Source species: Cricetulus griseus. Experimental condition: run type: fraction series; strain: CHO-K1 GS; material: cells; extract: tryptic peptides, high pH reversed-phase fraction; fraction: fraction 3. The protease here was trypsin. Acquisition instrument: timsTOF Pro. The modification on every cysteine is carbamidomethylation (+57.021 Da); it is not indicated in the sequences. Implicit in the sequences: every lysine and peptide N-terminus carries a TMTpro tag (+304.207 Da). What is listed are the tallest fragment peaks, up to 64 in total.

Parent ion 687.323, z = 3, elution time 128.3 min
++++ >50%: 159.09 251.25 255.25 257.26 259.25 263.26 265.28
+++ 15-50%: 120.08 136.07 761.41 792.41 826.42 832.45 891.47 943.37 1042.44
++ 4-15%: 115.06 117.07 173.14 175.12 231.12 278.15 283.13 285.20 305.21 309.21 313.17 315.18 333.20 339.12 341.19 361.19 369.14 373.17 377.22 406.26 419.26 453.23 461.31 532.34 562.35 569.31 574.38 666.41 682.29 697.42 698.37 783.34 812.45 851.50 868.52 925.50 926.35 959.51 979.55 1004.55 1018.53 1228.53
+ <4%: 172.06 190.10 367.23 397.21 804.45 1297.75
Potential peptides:
  NINDAWVCTNDMFR [near certain, 99%]
Elemental formula: C82[13C]7H135N23[15N]2O27S2; Monoisotopic mass: 2058.9576 Da; Backbone bonds with an ion: 9 of 13; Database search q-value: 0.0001; Precursor neutral mass: 2058.947 Da
Matched peaks: 453.23 = y3 +MFR; 682.29 = y5 +ND; 783.34 = y6 +T; 943.37 = y7 +C; 1042.44 = y8 +V; 1228.53 = y9 +W; 419.26 = b1 +N; 532.34 = b2 +I; 761.41 = b4 +ND; 832.45 = b5 +A; 1018.53 = b6 +W; 926.35 = y7-NH3; 804.45 = a5; 120.08 = imm. F; 159.09 = imm. W